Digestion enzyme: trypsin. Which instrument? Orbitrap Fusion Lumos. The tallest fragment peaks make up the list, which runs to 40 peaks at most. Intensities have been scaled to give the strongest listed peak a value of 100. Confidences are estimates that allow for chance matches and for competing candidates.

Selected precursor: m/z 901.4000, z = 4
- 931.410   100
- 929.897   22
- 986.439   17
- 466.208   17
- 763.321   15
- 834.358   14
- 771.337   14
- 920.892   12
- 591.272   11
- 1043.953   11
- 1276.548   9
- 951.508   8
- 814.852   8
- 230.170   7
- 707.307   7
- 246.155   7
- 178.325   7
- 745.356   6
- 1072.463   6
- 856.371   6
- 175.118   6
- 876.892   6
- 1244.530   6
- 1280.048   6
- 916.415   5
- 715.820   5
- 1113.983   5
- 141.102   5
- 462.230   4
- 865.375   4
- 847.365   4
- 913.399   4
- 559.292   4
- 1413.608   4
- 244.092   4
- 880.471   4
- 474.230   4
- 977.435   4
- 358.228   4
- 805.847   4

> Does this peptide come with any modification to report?
Yes, report a TMT 6/10/11-plex tag on the N-terminus.

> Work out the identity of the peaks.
[(175.118, "y(1)"), (246.155, "y(2)"), (462.230, "y(4)"), (591.272, "y(5)"), (763.321, "y(7)"), (834.358, "y(8)"), (931.410, "y(9)"), (466.208, "y(9)++"), (559.292, "b(3)"), (745.356, "b(5)"), (916.415, "b(7)"), (1276.548, "b(11)"), (1413.608, "b(12)"), (707.307, "b(12)++"), (771.337, "b(13)++"), (814.852, "b(14)++"), (865.375, "b(15)++"), (929.897, "b(16)++"), (986.439, "b(17)++"), (1043.953, "b(18)++"), (1072.463, "b(19)++"), (1244.530, "b(22)++"), (1280.048, "b(23)++"), (913.399, "y(9)-H2O"), (805.847, "b(14)-H2O++"), (856.371, "b(15)-H2O++"), (920.892, "b(16)-H2O++"), (977.435, "b(17)-H2O++"), (1113.983, "b(20)-H2O++"), (244.092, "int. QD"), (230.170, "intact tag")]

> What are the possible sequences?
[+229.1629]-EAEGEGNTGSDHQSTELDGTQDAIPAGDESEAR, 0.99